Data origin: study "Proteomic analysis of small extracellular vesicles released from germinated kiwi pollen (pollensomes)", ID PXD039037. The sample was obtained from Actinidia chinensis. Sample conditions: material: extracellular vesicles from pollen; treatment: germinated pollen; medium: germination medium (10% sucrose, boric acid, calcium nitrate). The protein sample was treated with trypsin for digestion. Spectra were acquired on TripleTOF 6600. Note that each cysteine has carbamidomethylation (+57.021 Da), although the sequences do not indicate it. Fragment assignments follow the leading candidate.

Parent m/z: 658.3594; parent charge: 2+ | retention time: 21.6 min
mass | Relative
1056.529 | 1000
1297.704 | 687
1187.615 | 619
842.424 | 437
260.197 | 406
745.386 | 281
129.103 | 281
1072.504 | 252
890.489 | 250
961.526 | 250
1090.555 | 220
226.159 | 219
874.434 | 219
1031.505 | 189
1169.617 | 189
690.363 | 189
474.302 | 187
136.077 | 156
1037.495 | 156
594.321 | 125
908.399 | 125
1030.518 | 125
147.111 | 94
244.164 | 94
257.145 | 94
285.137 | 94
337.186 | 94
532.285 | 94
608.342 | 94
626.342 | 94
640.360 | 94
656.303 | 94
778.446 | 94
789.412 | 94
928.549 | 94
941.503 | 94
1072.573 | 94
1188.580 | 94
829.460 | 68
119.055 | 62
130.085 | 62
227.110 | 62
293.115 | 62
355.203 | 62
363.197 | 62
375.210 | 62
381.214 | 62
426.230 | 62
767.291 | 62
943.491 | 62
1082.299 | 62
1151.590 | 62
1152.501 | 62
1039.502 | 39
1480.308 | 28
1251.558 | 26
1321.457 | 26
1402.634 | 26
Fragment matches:
y1 147.111
y2 260.197
y6 690.363
y8 890.489
y9 961.526
y10 1090.555
y11 1187.615
y11²⁺ 594.321
b2 226.159
b3 355.203
b4 426.230
b6 626.342
b8 842.424
b9 941.503
b10 1056.529
b11 1169.617
y1-H2O 129.103
y1-NH3 130.085
y9-H2O 943.491
y10-H2O 1072.573
b3-H2O 337.186
b6-H2O 608.342
b10-NH3 1039.502
b11-H2O 1151.590
Possible identities:
* KPEATVTDVDLK 99%
PTMs: none | Molecular formula: C57H98N14O21 | Calculated monoisotopic mass: 1314.7031 Da | Neutral mass: 1314.704 Da